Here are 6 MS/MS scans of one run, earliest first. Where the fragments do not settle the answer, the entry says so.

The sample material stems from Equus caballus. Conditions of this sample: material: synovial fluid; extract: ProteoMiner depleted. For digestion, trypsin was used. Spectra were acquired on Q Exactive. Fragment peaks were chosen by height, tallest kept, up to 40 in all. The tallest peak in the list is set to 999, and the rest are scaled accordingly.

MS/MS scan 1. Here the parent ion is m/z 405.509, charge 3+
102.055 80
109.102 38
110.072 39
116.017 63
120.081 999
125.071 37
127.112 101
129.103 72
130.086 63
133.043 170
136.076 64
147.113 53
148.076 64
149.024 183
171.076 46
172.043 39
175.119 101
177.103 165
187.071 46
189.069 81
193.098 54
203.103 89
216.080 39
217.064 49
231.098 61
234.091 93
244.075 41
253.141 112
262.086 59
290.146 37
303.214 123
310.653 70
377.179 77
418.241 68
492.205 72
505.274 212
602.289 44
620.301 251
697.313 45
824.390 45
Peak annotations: y1 147.11; y2 303.21; y3 418.24; y4 505.27; y4^2+ 253.14; y5 620.30; y5^2+ 310.65; y7 824.39; b2 262.09; y1-H2O 129.10; y1-NH3 130.09; y5-H2O 602.29; b2-H2O 244.08; a1 133.04; a2 234.09; int EG 187.07; int TE-CO 203.10; int TE 231.10; imm E 102.06; imm F 120.08
Hits: {"C(cam)TEGFN(deam)SDRK": "99%"}

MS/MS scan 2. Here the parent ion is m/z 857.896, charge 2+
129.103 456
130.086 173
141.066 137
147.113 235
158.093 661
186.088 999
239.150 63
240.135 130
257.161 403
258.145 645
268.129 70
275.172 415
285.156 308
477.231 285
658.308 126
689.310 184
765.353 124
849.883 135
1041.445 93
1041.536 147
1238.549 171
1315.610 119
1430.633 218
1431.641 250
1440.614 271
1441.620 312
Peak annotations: y1 147.11; y2 275.17; y4 477.23; y6 689.31; y9 1041.54; y11 1315.61; y11^2+ 658.31; y12 1430.63; y13^2+ 765.35; b2 186.09; b3 285.16; b11 1238.55; b13 1440.61; y1-H2O 129.10; y1-NH3 130.09; y2-NH3 258.15; b3-NH3 268.13; a2 158.09; a3 257.16; y12 iso1 1431.64; b13 iso1 1441.62
Hits: {"NAVDNC(cam)PRVPN(deam)SDQK": "99%"}

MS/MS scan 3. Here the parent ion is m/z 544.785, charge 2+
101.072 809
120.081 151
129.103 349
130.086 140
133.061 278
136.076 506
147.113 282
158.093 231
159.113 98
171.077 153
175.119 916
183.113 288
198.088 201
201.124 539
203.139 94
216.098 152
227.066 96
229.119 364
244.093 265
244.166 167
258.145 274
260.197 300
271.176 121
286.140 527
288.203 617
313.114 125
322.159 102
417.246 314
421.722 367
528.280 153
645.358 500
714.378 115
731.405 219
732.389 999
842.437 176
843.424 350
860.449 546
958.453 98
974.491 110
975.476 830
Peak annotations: y1 175.12; y2 288.20; y3 417.25; y5 645.36; y6 732.39; y7 860.45; y8 975.48; b2 229.12; y1-NH3 158.09; y2-NH3 271.18; y4-H2O 528.28; y6-H2O 714.38; y7-H2O 842.44; y7-NH3 843.42; y7-H2O^2+ 421.72; y8-NH3 958.45; a2 201.12; int QS-H2O 198.09; int QS 216.10; int DQ 244.09; imm Q 101.07
Hits: {"IDQSVEQ(deam)LR": "99%"}

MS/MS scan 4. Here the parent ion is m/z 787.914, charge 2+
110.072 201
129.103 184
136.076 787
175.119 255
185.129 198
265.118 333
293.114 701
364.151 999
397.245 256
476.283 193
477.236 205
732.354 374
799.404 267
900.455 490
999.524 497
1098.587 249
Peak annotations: y1 175.12; y4 476.28; y6 799.40; y7 900.46; y8 999.52; y9 1098.59; b2 293.11; b3 364.15; b4 477.24; a2 265.12; int AL 185.13; imm H 110.07; imm Y 136.08
Hits: {"YEALVVTH(cam)ESTIR": "60%", "YEALVVTHE(cam)STIR": "10%", "none of these": "30%"}

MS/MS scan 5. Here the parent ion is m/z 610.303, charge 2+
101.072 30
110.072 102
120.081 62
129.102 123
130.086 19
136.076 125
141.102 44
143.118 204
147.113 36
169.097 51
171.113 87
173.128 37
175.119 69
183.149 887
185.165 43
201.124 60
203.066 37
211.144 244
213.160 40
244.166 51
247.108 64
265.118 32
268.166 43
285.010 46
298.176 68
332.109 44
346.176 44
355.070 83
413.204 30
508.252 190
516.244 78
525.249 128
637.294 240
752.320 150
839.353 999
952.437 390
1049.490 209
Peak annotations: y4 508.25; y5 637.29; y6 752.32; y7 839.35; y8 952.44; y9 1049.49; y9^2+ 525.25; b2 171.11; b3 268.17; y9-H2O^2+ 516.24; a2 143.12; int AP-CO 141.10; int AP 169.10; int LS-CO 173.13; int PL-CO 183.15; int LS 201.12; int SD 203.07; int PL 211.14; int PLS 298.18; int SDE 332.11; int PLSD 413.20; imm F 120.08
Hits: {"VAPLSDEFREG": "99%"}

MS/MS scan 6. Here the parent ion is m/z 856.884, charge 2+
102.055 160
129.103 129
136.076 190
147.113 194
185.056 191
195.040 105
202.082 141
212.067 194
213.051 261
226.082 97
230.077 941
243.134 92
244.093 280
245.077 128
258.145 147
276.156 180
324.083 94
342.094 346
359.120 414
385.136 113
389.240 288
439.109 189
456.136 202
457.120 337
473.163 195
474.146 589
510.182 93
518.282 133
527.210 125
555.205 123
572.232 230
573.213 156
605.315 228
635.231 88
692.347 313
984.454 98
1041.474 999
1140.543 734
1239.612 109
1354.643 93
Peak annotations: y1 147.11; y2 276.16; y3 389.24; y4 518.28; y5 605.32; y6 692.35; y8 984.45; y9 1041.47; y10 1140.54; y11 1239.61; y12 1354.64; b2 230.08; b3 359.12; b4 474.15; b5 573.21; y1-H2O 129.10; y2-H2O 258.15; b2-H2O 212.07; b2-NH3 213.05; b3-NH3 342.09; b4-H2O 456.14; b4-NH3 457.12; b5-H2O 555.21; a2 202.08; int NE-H2O 226.08; int EL 243.13; int NE 244.09; int EN(deam) 245.08; imm E 102.06; imm Y 136.08
Hits: {"DNEN(deam)VVGEYSSELEK": "99%"}